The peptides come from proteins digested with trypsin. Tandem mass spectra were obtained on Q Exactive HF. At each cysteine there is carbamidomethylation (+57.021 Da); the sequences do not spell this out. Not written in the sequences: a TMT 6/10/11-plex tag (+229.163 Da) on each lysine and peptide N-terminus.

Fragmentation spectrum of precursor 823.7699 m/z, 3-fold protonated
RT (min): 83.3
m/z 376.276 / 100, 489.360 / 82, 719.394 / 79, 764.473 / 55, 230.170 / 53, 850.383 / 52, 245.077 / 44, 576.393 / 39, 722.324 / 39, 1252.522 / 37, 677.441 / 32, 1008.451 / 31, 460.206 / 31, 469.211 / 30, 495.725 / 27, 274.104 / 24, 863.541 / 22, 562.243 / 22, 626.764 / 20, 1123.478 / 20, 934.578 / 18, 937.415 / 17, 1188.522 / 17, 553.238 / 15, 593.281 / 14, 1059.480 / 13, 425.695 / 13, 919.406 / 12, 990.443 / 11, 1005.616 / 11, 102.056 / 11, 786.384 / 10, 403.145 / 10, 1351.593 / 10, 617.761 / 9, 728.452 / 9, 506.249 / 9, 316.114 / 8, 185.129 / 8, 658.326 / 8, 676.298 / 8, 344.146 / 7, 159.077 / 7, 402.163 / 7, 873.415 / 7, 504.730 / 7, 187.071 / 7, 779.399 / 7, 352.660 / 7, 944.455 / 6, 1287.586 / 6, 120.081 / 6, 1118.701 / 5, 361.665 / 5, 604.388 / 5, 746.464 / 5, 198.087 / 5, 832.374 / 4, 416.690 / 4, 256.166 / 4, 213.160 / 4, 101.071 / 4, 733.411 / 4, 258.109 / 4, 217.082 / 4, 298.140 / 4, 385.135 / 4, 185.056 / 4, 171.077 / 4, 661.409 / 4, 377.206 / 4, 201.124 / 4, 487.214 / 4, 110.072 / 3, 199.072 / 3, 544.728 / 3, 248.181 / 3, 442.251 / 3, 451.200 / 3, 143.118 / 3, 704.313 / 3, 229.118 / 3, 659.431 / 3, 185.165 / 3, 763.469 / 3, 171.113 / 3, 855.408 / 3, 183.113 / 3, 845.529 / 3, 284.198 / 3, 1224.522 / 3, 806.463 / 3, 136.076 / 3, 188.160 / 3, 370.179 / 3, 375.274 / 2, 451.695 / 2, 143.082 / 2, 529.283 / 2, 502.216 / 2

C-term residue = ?
Lysine, symbol K.

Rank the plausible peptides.
M[Oxidation]ESEQSADEVLAAVSTSLK (confidence 99%)

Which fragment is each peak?
| m/z | ion |
|---|---|
| 376.276 | y1 |
| 489.360 | y2 |
| 576.393 | y3 |
| 677.441 | y4 |
| 764.473 | y5 |
| 863.541 | y6 |
| 934.578 | y7 |
| 1005.616 | y8 |
| 1118.701 | y9 |
| 377.206 | b1 |
| 506.249 | b2 |
| 593.281 | b3 |
| 722.324 | b4 |
| 850.383 | b5 |
| 937.415 | b6 |
| 1008.451 | b7 |
| 1123.478 | b8 |
| 1252.522 | b9 |
| 1351.593 | b10 |
| 659.431 | y4-H2O |
| 746.464 | y5-H2O |
| 845.529 | y6-H2O |
| 442.251 | b2-CH4SO |
| 529.283 | b3-CH4SO |
| 658.326 | b4-CH4SO |
| 704.313 | b4-H2O |
| 786.384 | b5-CH4SO |
| 832.374 | b5-H2O |
| 873.415 | b6-CH4SO |
| 919.406 | b6-H2O |
| 944.455 | b7-CH4SO |
| 990.443 | b7-H2O |
| 1059.480 | b8-CH4SO |
| 1188.522 | b9-CH4SO |
| 1287.586 | b10-CH4SO |
| 1224.522 | a9 |
| 143.082 | internal AA |
| 143.118 | internal AV-CO |
| 159.077 | internal SA |
| 171.113 | internal AV |
| 183.113 | internal SL-H2O |
| 185.129 | internal LA |
| 185.165 | internal VL-CO |
| 187.071 | internal AD |
| 199.072 | internal ES-H2O |
| 201.124 | internal SL |
| 213.160 | internal VL |
| 217.082 | internal ES |
| 229.118 | internal EV |
| 245.077 | internal DE |
| 256.166 | internal LAA |
| 258.109 | internal EQ |
| 274.104 | internal SAD |
| 284.198 | internal VLA |
| 316.114 | internal ADE |
| 344.146 | internal DEV |
| 402.163 | internal QSAD |
| 403.145 | internal SADE |
| 101.071 | imm Q |
| 102.056 | imm E |
| 230.170 | whole tag |